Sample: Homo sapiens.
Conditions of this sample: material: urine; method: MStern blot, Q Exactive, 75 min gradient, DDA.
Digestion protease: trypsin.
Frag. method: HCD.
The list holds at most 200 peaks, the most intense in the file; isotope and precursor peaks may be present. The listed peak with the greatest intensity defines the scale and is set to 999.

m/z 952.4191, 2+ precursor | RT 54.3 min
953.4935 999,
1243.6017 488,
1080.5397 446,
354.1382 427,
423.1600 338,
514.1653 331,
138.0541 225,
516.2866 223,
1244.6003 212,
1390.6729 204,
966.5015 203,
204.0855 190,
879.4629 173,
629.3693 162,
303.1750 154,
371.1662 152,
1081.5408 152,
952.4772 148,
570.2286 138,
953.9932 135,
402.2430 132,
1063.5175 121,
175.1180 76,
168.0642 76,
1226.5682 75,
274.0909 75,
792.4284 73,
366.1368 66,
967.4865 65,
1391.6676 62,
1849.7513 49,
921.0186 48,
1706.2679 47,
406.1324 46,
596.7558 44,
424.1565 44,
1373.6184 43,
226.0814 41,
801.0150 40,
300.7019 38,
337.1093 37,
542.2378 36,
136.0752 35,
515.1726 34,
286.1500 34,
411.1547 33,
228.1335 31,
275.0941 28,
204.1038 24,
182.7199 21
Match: [-17.0265]-QNQC[+57.0215]FYNSSYLNVQR
Est. probability: 99%
Precursor error: -4.3 ppm; Explained intensity: 55%; Backbone bonds with an ion: 13 of 14; Protein match: Alpha-1-acid glycoprotein 2 (ORM2, P19652); Species: Homo sapiens; Stretches of unproven order: Q1-N2
Ions assigned: 1243.6017 -> y_10 | 1080.5397 -> y_9 | 354.1382 -> b_3 | 514.1653 -> b_4 | 516.2866 -> y_4 | 1244.6003 -> y_10 13C | 1390.6729 -> y_11 | 966.5015 -> y_8 | 879.4629 -> y_7 | 629.3693 -> y_5 | 303.1750 -> y_2 | 1081.5408 -> y_9 13C | 402.2430 -> y_3 | 1063.5175 -> y_9-NH3 | 175.1180 -> y_1 | 1226.5682 -> y_10-NH3 | 792.4284 -> y_6 | 1391.6676 -> y_11 13C | 226.0814 -> b_2 | 337.1093 -> b_3-NH3 | 136.0752 -> immonium Y | 515.1726 -> b_4 13C | 286.1500 -> y_2-NH3 | 228.1335 -> int. LN